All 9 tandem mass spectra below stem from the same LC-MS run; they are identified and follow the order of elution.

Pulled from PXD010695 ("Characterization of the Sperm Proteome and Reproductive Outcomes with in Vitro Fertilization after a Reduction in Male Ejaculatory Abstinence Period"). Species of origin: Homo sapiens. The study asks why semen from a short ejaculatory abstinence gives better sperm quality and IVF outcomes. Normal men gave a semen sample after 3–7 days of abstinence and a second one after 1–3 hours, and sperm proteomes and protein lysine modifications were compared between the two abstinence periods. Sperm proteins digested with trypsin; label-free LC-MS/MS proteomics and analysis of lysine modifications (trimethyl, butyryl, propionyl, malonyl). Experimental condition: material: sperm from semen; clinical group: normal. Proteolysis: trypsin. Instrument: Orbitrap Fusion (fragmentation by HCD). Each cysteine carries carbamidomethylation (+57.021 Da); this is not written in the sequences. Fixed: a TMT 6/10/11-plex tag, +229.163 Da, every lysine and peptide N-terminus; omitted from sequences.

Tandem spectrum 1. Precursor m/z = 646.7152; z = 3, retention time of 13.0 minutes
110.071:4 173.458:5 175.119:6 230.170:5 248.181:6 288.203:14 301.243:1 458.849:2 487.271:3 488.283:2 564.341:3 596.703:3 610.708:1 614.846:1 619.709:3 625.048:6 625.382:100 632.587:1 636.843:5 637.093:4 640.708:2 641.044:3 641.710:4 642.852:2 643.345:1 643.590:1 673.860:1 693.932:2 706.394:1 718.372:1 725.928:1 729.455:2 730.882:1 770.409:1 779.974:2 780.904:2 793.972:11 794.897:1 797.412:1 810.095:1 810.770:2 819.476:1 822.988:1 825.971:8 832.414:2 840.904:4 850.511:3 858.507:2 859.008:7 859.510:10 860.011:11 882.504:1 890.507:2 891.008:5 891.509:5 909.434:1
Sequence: KKM(ox)ETEAELR
Est. probability: 90%
Alternatives: nothing close
Chemical formula: C75[13C]12H151N18[15N]3O25S
Monoisotopic mass: 1937.1224 Da
Precursor mass error: +0.7 ppm
Share of listed intensity explained: 50%
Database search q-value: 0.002
Species: Homo sapiens
Fragment assignments: 175.119 y1; 230.170 intact tag; 288.203 y2; 488.283 y4; 625.382 prec-CH4SO+++; 640.708 prec-H2O+++; 641.044 prec-NH3+++; 718.372 y6; 725.928 b6++; 825.971 b8++; 882.504 b9++

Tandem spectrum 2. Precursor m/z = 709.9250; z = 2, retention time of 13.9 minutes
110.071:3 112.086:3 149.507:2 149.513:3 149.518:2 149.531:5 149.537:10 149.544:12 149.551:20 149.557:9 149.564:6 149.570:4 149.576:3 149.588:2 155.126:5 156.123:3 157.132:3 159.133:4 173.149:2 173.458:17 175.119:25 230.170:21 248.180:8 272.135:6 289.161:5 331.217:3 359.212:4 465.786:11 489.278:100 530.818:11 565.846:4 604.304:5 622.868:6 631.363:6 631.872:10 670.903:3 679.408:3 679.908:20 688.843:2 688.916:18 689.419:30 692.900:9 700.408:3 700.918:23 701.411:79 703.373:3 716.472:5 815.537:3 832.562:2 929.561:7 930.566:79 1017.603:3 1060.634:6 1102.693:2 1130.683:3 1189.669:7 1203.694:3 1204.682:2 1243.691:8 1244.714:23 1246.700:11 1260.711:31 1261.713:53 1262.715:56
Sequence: EKVDSLNR
Est. probability: 99%
Alternatives: nothing close
Chemical formula: C55[13C]8H109N15[15N]2O19
Monoisotopic mass: 1417.8295 Da
Precursor mass error: +4.2 ppm
Share of listed intensity explained: 51%
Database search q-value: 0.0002
Species: Homo sapiens
Fragment assignments: 112.086 imm R-NH3; 175.119 y1; 230.170 intact tag; 272.135 y2-NH3; 289.161 y2; 331.217 a1; 359.212 b1; 465.786 b4++; 489.278 y4; 530.818 y7++; 565.846 b6++; 604.304 y5; 622.868 b7++; 700.918 prec-H2O++; 701.411 prec-NH3++; 703.373 y6; 716.472 b2; 815.537 b3; 930.566 b4; 1017.603 b5; 1060.634 y7; 1102.693 a6; 1130.683 b6; 1244.714 b7

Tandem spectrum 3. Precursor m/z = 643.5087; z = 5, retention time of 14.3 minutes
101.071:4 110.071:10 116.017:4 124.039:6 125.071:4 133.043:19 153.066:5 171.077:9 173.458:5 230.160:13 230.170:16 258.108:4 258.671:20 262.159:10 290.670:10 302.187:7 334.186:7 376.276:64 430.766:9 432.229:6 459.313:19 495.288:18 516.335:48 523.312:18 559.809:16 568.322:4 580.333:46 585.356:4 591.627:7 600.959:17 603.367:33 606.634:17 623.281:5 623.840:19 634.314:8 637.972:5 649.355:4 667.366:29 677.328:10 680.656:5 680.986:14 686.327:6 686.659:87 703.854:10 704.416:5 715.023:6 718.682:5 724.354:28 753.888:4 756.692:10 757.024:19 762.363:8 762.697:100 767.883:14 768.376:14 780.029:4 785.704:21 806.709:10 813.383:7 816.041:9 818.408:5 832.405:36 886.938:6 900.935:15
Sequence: SDKAEEQCQEHQELDCTSGM(ox)K
Est. probability: 99%
Alternatives: nothing close
Chemical formula: C121[13C]12H216N33[15N]3O49S3
Monoisotopic mass: 3212.4993 Da
Precursor mass error: +2.4 ppm
Share of listed intensity explained: 77%
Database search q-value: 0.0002
Species: Homo sapiens
Fragment assignments: 101.071 imm Q; 110.071 imm H; 133.043 imm C(cam); 230.160 y2-CH4SO++; 230.170 intact tag; 258.108 int. EQ; 258.671 y3-CH4SO++; 262.159 y2++; 290.670 y3++; 302.187 y4-CH4SO++; 334.186 y4++; 376.276 y1; 430.766 b4++; 432.229 b2; 459.313 y2-CH4SO; 495.288 b5++; 516.335 y3-CH4SO; 523.312 y2; 559.809 b6++; 580.333 y3; 600.959 b11+++; 603.367 y4-CH4SO; 623.840 b7++; 649.355 y4-H2O; 667.366 y4; 686.659 b13+++; 703.854 b8++; 704.416 y5-CH4SO; 724.354 b14+++; 762.697 b15+++; 767.883 b9++; 816.041 b16+++; 832.405 b10++; 900.935 b11++

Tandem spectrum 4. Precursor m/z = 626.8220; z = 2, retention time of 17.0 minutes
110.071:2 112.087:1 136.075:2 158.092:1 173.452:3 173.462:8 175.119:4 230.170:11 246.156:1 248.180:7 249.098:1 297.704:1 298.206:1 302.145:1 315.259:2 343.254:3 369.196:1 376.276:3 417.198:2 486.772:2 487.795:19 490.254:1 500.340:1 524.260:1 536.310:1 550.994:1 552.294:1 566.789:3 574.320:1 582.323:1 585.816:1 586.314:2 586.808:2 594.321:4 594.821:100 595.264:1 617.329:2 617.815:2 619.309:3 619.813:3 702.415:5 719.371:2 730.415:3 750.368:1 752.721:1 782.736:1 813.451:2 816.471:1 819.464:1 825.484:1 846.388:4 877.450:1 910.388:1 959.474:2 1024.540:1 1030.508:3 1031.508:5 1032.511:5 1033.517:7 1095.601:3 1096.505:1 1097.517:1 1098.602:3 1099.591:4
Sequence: LNCIM(ox)GSGR
Est. probability: 90%
Alternatives: nothing close
Chemical formula: C47[13C]4H90N15[15N]O16S2
Monoisotopic mass: 1251.6267 Da
Precursor mass error: +2.2 ppm
Share of listed intensity explained: 53%
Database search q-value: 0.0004
Species: Homo sapiens
Fragment assignments: 112.087 imm R-NH3; 158.092 y1-NH3; 175.119 y1; 230.170 intact tag; 302.145 y3-NH3; 315.259 a1; 343.254 b1; 594.821 prec-CH4SO++; 617.329 b3; 617.815 prec-H2O++; 702.415 a4; 730.415 b4; 813.451 b5-CH4SO; 846.388 y8-CH4SO; 877.450 b5; 910.388 y8

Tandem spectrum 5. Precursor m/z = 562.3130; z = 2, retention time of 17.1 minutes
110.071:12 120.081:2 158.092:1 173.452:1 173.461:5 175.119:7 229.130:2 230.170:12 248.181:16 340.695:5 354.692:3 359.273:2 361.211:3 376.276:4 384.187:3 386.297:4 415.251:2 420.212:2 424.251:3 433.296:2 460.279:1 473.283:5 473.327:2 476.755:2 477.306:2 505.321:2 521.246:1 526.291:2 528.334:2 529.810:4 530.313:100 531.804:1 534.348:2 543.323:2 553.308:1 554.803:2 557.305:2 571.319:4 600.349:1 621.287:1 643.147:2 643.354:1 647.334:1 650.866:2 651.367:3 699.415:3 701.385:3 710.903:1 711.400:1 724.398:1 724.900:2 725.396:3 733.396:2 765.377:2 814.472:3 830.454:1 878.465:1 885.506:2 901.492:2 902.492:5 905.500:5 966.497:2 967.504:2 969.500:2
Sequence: MVTM(ox)GIAR
Est. probability: 90%
Alternatives: nothing close
Chemical formula: C44[13C]4H87N12[15N]O13S2
Monoisotopic mass: 1122.6092 Da
Precursor mass error: +2.0 ppm
Share of listed intensity explained: 50%
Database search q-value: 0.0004
Species: Homo sapiens
Fragment assignments: 158.092 y1-NH3; 175.119 y1; 229.130 y2-NH3; 230.170 intact tag; 361.211 b1; 460.279 b2; 530.313 prec-CH4SO++; 553.308 prec-H2O++; 600.349 y6-CH4SO; 699.415 y7-CH4SO; 701.385 b5-CH4SO; 765.377 b5; 814.472 b6-CH4SO; 878.465 b6; 885.506 b7-CH4SO

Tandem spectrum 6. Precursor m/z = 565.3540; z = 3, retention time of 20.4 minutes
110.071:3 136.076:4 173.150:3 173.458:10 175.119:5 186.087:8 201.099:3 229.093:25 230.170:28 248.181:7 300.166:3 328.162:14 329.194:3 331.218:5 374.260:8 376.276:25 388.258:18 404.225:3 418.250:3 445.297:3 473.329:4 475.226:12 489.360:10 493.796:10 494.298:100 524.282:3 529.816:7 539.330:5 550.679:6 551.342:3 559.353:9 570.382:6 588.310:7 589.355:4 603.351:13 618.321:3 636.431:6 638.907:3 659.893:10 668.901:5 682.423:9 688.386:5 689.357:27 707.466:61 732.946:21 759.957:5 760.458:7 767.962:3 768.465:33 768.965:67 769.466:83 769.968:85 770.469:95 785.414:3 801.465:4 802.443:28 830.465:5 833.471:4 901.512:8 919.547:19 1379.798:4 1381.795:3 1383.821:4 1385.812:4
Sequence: TSKPDAFIK
Est. probability: 99%
Alternatives: nothing close
Chemical formula: C70[13C]12H135N14[15N]3O20
Monoisotopic mass: 1693.0383 Da
Precursor mass error: +1.1 ppm
Share of listed intensity explained: 33%
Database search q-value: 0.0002
Species: Homo sapiens
Fragment assignments: 230.170 intact tag; 331.218 b1; 376.276 y1; 388.258 b3++; 418.250 b2; 489.360 y2; 494.298 b5++; 529.816 b6++; 559.353 prec-H2O+++; 603.351 b7++; 636.431 y3; 638.907 y7++; 659.893 b8++; 682.423 y8++; 707.466 y4; 919.547 y6

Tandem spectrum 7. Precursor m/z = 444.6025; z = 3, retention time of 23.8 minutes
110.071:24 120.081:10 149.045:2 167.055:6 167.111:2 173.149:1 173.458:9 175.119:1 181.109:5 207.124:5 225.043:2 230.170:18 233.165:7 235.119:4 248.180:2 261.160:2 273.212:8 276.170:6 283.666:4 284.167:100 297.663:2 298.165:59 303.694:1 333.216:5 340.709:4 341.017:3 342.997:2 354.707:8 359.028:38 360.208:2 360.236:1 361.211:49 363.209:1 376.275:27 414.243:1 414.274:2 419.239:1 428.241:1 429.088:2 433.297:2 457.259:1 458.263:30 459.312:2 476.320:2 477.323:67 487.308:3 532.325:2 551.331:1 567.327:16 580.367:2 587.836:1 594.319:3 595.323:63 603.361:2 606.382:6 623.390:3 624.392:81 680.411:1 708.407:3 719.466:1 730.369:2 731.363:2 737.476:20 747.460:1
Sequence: MPHLFTK
Est. probability: 99%
Alternatives: nothing close
Chemical formula: C57[13C]8H104N12[15N]2O13S
Monoisotopic mass: 1330.7837 Da
Precursor mass error: +1.5 ppm
Share of listed intensity explained: 69%
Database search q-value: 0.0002
Species: Homo sapiens
Fragment assignments: 110.071 imm H; 120.081 imm F; 207.124 int. PH-CO; 230.170 intact tag; 233.165 int. LF-CO; 235.119 int. PH; 261.160 int. LF; 298.165 b3++; 303.694 y3-H2O++; 333.216 a1; 354.707 b4++; 360.236 y4-H2O++; 361.211 b1; 376.275 y1; 419.239 b5-H2O++; 428.241 b5++; 458.263 b2; 459.312 y2-H2O; 477.323 y2; 567.327 a3; 595.323 b3; 606.382 y3-H2O; 624.392 y3; 680.411 a4; 708.407 b4; 719.466 y4-H2O; 737.476 y4

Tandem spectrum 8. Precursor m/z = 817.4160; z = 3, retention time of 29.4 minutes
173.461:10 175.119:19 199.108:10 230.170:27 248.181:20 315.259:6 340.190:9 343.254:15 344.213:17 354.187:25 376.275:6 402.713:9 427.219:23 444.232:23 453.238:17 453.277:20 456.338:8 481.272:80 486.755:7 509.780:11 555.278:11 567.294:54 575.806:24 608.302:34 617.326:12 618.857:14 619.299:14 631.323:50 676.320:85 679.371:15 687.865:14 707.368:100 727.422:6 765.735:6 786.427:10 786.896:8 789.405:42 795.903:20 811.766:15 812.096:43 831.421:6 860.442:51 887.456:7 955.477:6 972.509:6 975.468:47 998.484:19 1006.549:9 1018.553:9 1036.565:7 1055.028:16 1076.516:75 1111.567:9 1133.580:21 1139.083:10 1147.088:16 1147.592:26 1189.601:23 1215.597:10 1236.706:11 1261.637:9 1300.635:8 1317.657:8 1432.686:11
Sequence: NHPEPTLDQLTDALGGNLCR
Est. probability: 99%
Alternatives: nothing close
Chemical formula: C100[13C]4H169N30[15N]O35S
Monoisotopic mass: 2449.2223 Da
Precursor mass error: +1.6 ppm
Share of listed intensity explained: 71%
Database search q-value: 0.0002
Species: Homo sapiens
Fragment assignments: 175.119 y1; 199.108 int. PT; 230.170 intact tag; 344.213 b1; 354.187 b4++; 402.713 b5++; 427.219 int. PTLD; 444.232 b6-H2O++; 453.238 b6++; 453.277 a2; 481.272 b2; 509.780 b7++; 555.278 int. PTLDQ; 567.294 b8++; 619.299 y5; 631.323 b9++; 676.320 y6; 679.371 a4; 687.865 b10++; 707.368 b4; 786.896 b12-H2O++; 789.405 y7; 795.903 b12++; 831.421 b13++; 860.442 y8; 887.456 b6-H2O; 975.468 y9; 1018.553 b7; 1076.516 y10; 1133.580 b8; 1189.601 y11; 1261.637 b9; 1300.635 y12-NH3; 1317.657 y12; 1432.686 y13

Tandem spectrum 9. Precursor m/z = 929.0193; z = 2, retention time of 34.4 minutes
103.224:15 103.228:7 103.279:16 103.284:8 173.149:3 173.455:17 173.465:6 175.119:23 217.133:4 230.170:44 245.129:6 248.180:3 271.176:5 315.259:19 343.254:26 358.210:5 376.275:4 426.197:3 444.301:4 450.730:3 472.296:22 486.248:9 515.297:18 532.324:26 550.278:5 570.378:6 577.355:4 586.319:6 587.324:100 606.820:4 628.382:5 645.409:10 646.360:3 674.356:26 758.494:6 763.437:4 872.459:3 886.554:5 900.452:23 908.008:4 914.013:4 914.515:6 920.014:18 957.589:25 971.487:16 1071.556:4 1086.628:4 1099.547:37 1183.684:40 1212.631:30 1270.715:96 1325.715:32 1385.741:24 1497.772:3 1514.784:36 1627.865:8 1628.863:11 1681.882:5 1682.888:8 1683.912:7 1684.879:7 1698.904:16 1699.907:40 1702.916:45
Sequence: IEDSPEAQILPFLR
Est. probability: 99%
Alternatives: nothing close
Chemical formula: C82[13C]4H138N19[15N]O25
Monoisotopic mass: 1856.0247 Da
Precursor mass error: -0.3 ppm
Share of listed intensity explained: 73%
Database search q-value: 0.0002
Species: Homo sapiens
Fragment assignments: 175.119 y1; 217.133 int. PF-CO; 230.170 intact tag; 245.129 int. PF; 271.176 y2-NH3; 315.259 a1; 343.254 b1; 358.210 int. LPF; 426.197 int. PEAQ; 444.301 a2; 472.296 b2; 515.297 y4-NH3; 532.324 y4; 587.324 b3; 628.382 y5-NH3; 645.409 y5; 646.360 a4; 674.356 b4; 758.494 y6; 872.459 a6; 886.554 y7; 900.452 b6; 920.014 prec-H2O++; 957.589 y8; 971.487 b7; 1071.556 a8; 1086.628 y9; 1099.547 b8; 1183.684 y10; 1212.631 b9; 1270.715 y11; 1325.715 b10; 1385.741 y12; 1514.784 y13